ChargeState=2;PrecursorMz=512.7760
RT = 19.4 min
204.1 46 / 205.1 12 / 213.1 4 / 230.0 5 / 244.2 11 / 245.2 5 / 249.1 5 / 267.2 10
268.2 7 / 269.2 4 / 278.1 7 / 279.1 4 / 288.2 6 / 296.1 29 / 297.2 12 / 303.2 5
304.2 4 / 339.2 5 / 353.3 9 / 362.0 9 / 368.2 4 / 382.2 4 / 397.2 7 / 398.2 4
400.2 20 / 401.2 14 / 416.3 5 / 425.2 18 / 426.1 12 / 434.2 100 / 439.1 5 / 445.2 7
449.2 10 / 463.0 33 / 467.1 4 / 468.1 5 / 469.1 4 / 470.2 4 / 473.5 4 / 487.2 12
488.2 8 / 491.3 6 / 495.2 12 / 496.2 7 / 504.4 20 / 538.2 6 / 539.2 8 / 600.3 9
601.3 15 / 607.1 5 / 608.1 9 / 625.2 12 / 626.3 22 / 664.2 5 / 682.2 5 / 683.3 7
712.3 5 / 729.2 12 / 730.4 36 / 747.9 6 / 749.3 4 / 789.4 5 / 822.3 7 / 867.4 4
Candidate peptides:
1. TGHELSPVGK: 0.99
Modified residues: none
Calculated monoisotopic mass: 1023.5349 Da
Error: +2.5 ppm
Source protein: Alkaline phosphatase D (phoD, P42251)
Protein positions: 150-159
Measured neutral mass: 1023.537 Da
Interpreted peaks:
* 204.1 = y2
* 244.2 = y5 2+
* 278.1 = b3-H2O
* 296.1 = b3
* 303.2 = y3
* 382.2 = y4-H2O
* 397.2 = a4
* 400.2 = y4
* 425.2 = b4
* 434.2 = y8 2+
* 487.2 = y5
* 538.2 = b5
* 600.3 = y6
* 625.2 = b6
* 712.3 = y7-NH3
* 729.2 = y7

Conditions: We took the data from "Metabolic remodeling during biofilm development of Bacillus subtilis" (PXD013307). Biological source: Bacillus subtilis subsp. subtilis NCIB 3610 = ATCC 6051 = DSM 10. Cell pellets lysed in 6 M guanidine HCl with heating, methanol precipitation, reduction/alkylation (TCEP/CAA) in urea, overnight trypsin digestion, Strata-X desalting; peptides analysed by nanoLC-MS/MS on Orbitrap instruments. The sample: strain: NCIB 3610; material: pellicle biofilm cells; time: 28 h. Protease used: trypsin. Which fragmentation method? HCD. Expect fragment mass errors of up to 0.5 m/z.